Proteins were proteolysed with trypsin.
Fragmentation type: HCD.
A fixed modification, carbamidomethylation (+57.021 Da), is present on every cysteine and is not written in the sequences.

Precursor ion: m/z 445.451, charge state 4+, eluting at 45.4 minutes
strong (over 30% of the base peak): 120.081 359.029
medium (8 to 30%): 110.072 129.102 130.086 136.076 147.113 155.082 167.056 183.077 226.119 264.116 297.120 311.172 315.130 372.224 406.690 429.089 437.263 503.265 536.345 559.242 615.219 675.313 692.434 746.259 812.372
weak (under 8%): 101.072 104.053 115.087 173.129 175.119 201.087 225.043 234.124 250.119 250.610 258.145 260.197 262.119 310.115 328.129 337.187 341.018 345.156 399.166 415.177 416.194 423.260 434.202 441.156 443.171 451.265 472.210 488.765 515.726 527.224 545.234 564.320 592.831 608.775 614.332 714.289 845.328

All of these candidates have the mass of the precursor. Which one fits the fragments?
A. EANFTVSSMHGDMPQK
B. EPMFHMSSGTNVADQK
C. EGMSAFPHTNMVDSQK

Answer: A
b and y ions matched: 12 for A, 1 for B and 1 for C.

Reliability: 99%
Assigned peaks: 147.11 y1, 372.22 y3, 503.27 y4, 675.31 y6, 812.37 y7, 406.69 y7^2, 472.21 y8^2, 515.73 y9^2, 559.24 y10^2, 608.78 y11^2, 201.09 b2, 315.13 b3, 129.10 y1-H2O, 130.09 y1-NH3, 258.15 y2-NH3, 183.08 b2-H2O, 297.12 b3-H2O, 545.23 b5-H2O, 226.12 int PQ, 234.12 int NF-CO, 262.12 int NF, 310.12 int HGD, 434.20 int ANFT, 441.16 int MHGD, 443.17 int SSMH, 101.07 immonium Q, 104.05 immonium M, 110.07 immonium H, 120.08 immonium F